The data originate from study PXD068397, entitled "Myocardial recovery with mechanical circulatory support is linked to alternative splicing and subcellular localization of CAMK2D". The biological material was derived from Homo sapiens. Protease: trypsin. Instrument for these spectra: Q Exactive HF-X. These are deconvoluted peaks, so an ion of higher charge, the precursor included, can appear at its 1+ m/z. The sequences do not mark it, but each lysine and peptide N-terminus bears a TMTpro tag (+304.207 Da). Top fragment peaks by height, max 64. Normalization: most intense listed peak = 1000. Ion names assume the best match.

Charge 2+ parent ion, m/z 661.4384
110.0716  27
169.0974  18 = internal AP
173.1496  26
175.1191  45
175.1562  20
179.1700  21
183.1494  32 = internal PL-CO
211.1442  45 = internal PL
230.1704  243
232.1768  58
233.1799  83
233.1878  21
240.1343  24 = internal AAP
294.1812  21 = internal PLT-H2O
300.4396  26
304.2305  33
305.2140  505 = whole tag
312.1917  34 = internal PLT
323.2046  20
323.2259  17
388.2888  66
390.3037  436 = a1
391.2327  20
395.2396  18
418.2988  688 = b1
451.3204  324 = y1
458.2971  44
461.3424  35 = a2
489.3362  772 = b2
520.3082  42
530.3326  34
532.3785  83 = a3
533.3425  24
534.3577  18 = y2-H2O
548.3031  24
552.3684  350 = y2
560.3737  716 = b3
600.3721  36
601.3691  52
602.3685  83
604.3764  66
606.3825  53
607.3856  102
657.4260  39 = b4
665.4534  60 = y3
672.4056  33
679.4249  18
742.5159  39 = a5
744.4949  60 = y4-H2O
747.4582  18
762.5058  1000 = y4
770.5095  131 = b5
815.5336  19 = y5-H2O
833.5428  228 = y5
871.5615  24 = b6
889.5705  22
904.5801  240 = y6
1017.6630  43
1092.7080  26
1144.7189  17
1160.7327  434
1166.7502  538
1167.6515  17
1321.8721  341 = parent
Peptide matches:
1. IAAPLTK 0.85
2. LAAPLTK 0.15
The I/L forms fit the peaks equally well.
Modified residues: only the fixed ones
Chemical formula: C49[13C]14H110N10[15N]4O15
Calculated mass: 1320.8626 Da
Precursor mass error: -0.3 ppm
Matched intensity: 72%
Cleavages seen: 6 of 6
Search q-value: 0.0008
Measured neutral mass: 1320.862 Da
Residues the ladder does not order: none